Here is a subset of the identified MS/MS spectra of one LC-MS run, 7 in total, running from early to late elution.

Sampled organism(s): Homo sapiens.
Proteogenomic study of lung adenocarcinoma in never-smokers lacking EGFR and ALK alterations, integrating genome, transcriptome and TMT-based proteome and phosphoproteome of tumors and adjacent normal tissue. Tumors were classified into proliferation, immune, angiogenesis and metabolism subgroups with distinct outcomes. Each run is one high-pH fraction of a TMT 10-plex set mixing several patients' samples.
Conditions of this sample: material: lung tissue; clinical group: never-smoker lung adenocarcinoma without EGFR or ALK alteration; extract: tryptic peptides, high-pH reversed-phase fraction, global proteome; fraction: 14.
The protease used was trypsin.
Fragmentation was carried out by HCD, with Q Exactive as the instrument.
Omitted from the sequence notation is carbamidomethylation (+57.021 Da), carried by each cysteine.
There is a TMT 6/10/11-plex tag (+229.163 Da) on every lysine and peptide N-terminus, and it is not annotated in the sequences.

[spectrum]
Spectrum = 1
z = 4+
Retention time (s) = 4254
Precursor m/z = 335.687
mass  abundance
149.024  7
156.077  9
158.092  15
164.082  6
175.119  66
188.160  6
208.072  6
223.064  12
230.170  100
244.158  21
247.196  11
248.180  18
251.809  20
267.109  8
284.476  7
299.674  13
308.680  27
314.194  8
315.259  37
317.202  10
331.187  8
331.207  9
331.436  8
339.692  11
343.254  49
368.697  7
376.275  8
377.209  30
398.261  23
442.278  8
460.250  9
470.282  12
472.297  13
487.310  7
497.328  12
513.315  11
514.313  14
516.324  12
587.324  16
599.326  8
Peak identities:
y1 175.119
y4 487.310
y4^2 244.158
y5^2 308.680
y6^2 377.209
y6^3 251.809
b1 343.254
b2 472.297
b3 587.324
y1-NH3 158.092
y2-NH3 314.194
y4-NH3 470.282
y5-NH3 599.326
y5-H2O^2 299.674
y6-NH3^2 368.697
a1 315.259
precursor-H2O^4 331.187
internal HE 267.109
whole tag 230.170
precursor-H2O^4 M+1 331.436
Putative IDs:
#1 IEN(deam)HEGVRR [high, 99%]
Mods: deamidation on N3
Protein: Pyruvate kinase PKM (PKM, P14618)
Organism: Homo sapiens
Residues the ladder does not order: G6-R8

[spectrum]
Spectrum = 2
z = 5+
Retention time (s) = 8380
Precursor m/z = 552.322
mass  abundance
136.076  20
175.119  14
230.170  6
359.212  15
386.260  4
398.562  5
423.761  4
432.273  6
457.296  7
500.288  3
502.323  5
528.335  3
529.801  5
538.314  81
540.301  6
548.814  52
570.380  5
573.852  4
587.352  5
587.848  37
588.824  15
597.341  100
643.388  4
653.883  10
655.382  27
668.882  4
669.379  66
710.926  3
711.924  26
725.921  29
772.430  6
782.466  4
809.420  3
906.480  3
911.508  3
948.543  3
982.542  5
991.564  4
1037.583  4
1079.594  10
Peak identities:
y1 175.119
y5 643.388
y6 772.430
y8^2 500.288
y9^2 548.814
y10^2 597.341
y10^3 398.562
y11^2 653.883
b2 386.260
b3 457.296
b4 570.380
b6^2 432.273
b8^2 538.314
b8^3 359.212
b9^2 587.848
b10^2 669.379
b11^2 725.921
b12^2 782.466
y7-NH3 911.508
y8-NH3 982.542
y9-NH3 1079.594
y9-NH3^2 540.301
y10-NH3^2 588.824
b6-NH3^2 423.761
b8-NH3^2 529.801
imm(Y) 136.076
whole tag 230.170
Putative IDs:
#1 GVALHRPDVYLLPPAREQLNLR at M+1 [high, 99%]
Mods: only the fixed ones
Residues the ladder does not order: G1-V2, H5-R6, P7-D8, A15-R16, Q18-L21

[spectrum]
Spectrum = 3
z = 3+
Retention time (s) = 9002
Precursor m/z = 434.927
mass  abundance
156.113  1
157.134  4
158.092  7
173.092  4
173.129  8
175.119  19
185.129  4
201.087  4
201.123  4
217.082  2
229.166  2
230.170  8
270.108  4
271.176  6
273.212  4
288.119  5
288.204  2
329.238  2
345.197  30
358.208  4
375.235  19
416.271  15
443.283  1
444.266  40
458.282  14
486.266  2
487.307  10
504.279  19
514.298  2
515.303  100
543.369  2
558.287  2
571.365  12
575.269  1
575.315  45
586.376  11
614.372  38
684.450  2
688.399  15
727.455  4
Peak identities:
y1 175.119
y2 288.204
y3 375.235
y4 504.279
y5 575.315
y6 688.399
b1 345.197
b2 444.266
b3 515.303
b4 614.372
b5 727.455
y1-NH3 158.092
y2-NH3 271.176
y3-NH3 358.208
y4-H2O 486.266
y5-NH3 558.287
a2 416.271
a3 487.307
a4 586.376
internal IA-CO 157.134
internal AE-CO 173.092
internal SI-CO 173.129
internal IA 185.129
internal AE 201.087
internal SI 201.123
internal ES 217.082
internal AES-H2O 270.108
internal AES 288.119
whole tag 230.170
Putative IDs:
#1 DVAVIAESIR at M+1 [high, 99%]
Mods: only the fixed ones
Protein: Adenosine deaminase 2 (ADA2, Q9NZK5)
Organism: Homo sapiens
Residues the ladder does not order: none

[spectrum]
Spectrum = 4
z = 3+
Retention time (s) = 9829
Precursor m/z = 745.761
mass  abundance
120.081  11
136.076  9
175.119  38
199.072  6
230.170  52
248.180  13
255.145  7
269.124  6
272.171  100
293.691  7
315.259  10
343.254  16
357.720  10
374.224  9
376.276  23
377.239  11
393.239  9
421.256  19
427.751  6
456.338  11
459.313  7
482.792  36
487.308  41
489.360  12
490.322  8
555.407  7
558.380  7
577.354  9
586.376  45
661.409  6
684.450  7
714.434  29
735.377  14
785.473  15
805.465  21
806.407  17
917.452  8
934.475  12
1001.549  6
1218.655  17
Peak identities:
y1 376.276
y2 489.360
y4 661.409
y6^2 482.792
b1 343.254
b2 456.338
b3 555.407
b4 684.450
y3-H2O 586.376
y3-H2O^2 293.691
a1 315.259
imm(F) 120.081
whole tag 230.170
Putative IDs:
#1 ILVECLTPDFRGDLK at M+1 [high, 99%]
Mods: only the fixed ones
Protein: Lipoyl synthase, mitochondrial (LIAS, O43766)
Organism: Homo sapiens
Residues the ladder does not order: C5-D9, F10-R11, G12-D13

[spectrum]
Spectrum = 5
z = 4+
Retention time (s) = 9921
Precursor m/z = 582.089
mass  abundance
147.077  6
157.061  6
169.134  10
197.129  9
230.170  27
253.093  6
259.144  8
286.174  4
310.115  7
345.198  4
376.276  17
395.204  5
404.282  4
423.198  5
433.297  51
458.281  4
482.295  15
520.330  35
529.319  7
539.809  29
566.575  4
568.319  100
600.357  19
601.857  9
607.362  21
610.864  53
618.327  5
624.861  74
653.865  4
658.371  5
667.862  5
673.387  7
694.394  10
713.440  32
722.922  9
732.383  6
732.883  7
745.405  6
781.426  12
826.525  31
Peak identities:
y1 376.276
y2 433.297
y3 520.330
y4 607.362
y5 694.394
y6 781.426
b1 345.198
b2 458.281
b3 529.319
b4 600.357
b5 713.440
b6 826.525
b7^2 482.295
b8^2 539.809
b9^2 568.319
b10^2 624.861
b11^2 673.387
b12^2 722.922
internal PV-CO 169.134
internal PV 197.129
internal HD 253.093
internal HDG 310.115
internal LHDG 423.198
whole tag 230.170
Putative IDs:
#1 DLAALLHDGIPVVSSSSGK at M+1 [high, 99%]
Mods: only the fixed ones
Protein: Apoptotic protease-activating factor 1 (APAF1, O14727)
Organism: Homo sapiens
Residues the ladder does not order: none

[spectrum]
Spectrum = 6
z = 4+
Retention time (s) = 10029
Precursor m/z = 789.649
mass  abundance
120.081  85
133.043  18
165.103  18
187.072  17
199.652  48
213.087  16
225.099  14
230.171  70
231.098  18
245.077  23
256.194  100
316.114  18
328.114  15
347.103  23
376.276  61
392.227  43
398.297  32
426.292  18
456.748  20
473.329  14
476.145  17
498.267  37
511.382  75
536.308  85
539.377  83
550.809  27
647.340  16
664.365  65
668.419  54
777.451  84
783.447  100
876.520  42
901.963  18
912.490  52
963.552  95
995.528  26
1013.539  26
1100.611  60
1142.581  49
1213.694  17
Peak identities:
y1 376.276
y2 536.308
y3 664.365
y4 777.451
y5 876.520
y6 963.552
y7 1100.611
y7^2 550.809
y8 1213.694
y3-NH3 647.340
b2-CH4SO 426.292
b3-CH4SO 539.377
b4-CH4SO 668.419
b5-CH4SO 783.447
b6-CH4SO 912.490
b7-CH4SO 1013.539
b8-CH4SO 1142.581
internal GEE 316.114
internal CGE 347.103
internal CGEE 476.145
imm(F) 120.081
imm(C(cam)) 133.043
whole tag 230.171
Putative IDs:
#1 M(ox)IIEDETEFCGEELLHSVLQCK at M+1 [fairly high, 90%]
Mods: oxidation on M1
Protein: Cap-specific mRNA (nucleoside-2'-O-)-methyltransferase 1 (CMTR1, Q8N1G2)
Organism: Homo sapiens
Residues the ladder does not order: M1-L14

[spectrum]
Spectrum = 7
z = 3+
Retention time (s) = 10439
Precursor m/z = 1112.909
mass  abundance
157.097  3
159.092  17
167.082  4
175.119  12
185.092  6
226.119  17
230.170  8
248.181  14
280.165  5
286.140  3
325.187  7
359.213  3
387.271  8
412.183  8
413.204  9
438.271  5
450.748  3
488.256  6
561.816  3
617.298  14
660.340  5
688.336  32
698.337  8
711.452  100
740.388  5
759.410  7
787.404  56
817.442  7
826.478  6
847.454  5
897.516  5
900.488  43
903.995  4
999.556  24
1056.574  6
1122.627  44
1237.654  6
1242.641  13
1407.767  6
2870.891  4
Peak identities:
y1 175.119
y3 387.271
y6 711.452
y7 826.478
y8 897.516
y10 1122.627
y10^2 561.816
y11 1237.654
y13 1407.767
b1 359.213
b2 488.256
b3 617.298
b4 688.336
b5 787.404
b6 900.488
b7 999.556
b8 1056.574
b10 1242.641
a4 660.340
a5 759.410
internal VG 157.097
internal SP-H2O 167.082
internal SP 185.092
internal PQ 226.119
internal LDG 286.140
internal PQV 325.187
internal DPQA 412.183
internal PSLD 413.204
internal PQVL 438.271
imm(W) 159.092
whole tag 230.170
Putative IDs:
#1 EEEAVLVGGEWSPSLDGLDPQADPQVLVR at M+2 [high, 99%]
Mods: only the fixed ones
Protein: Cell cycle and apoptosis regulator protein 2 (CCAR2, Q8N163)
Organism: Homo sapiens
Residues the ladder does not order: G9-E10, W11-D16, G17-L18, P20-Q21, P24-V26, L27-V28